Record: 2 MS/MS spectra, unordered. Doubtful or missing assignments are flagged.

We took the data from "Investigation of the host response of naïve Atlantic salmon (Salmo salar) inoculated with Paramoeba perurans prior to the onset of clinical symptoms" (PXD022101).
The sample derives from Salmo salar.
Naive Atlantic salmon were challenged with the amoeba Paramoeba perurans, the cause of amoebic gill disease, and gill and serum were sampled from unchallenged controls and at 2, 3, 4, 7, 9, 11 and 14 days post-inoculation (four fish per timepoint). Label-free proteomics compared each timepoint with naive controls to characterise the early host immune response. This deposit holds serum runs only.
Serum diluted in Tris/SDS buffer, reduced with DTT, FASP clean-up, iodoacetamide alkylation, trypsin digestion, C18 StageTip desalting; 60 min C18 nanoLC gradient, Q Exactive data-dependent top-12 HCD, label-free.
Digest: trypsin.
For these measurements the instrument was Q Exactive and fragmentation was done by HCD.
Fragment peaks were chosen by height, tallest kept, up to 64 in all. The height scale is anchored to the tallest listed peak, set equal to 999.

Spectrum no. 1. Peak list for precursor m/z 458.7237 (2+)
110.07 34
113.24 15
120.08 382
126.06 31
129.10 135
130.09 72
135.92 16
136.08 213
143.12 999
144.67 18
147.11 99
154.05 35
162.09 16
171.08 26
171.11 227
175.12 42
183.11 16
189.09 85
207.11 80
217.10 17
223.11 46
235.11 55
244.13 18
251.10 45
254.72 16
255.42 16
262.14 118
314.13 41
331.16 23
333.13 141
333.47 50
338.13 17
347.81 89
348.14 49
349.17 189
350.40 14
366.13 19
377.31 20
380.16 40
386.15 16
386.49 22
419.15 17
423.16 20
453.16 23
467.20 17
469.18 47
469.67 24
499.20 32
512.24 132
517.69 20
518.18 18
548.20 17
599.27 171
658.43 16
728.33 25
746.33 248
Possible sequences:
* AVFSYSDK (confidence 99%)
Assignments: imm(F) = 120.08 | y1-H2O = 129.10 | y1-NH3 = 130.09 | imm(Y) = 136.08 | a2 = 143.12 | y1 = 147.11 | b2 = 171.11 | int FS-CO = 207.11 | int FS-H2O = 217.10 | int SY-CO = 223.11 | int FS = 235.11 | y2-H2O = 244.13 | int SY = 251.10 | y2 = 262.14 | y3-H2O = 331.16 | int SYS = 338.13 | y3 = 349.17 | int SYSD = 453.16 | y4 = 512.24 | y5 = 599.27 | y6-H2O = 728.33 | y6 = 746.33

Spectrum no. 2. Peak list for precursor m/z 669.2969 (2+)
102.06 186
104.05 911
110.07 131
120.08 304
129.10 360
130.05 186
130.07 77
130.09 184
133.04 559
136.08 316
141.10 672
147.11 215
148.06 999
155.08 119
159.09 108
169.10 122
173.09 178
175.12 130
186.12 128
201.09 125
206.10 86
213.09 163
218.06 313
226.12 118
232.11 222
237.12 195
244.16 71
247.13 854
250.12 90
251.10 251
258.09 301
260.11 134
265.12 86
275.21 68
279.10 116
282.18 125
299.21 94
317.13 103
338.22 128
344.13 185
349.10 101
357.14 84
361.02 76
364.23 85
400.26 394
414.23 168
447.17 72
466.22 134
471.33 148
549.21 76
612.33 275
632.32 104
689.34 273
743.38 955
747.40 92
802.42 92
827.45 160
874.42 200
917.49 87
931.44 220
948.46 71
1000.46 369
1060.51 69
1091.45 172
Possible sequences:
* K[Carbamidomethyl]ITPDMMGC[Carbamidomethyl]VE (confidence 75%)
* [Carbamidomethyl]-KITPDMMGC[Carbamidomethyl]VE (confidence 15%)
Assignments for the first candidate: imm(E) = 102.06 | imm(M) = 104.05 | y1-H2O = 130.05 | imm(C(cam)) = 133.04 | y1 = 148.06 | y2 = 247.13 | b2-NH3 = 282.18 | b2 = 299.21 | int GC[Carbamidomethyl]V = 317.13 | int PDM = 344.13 | int MGC[Carbamidomethyl] = 349.10 | b3 = 400.26 | b8++ = 466.22 | b5 = 612.33 | b6 = 743.38 | b7 = 874.42 | b8 = 931.44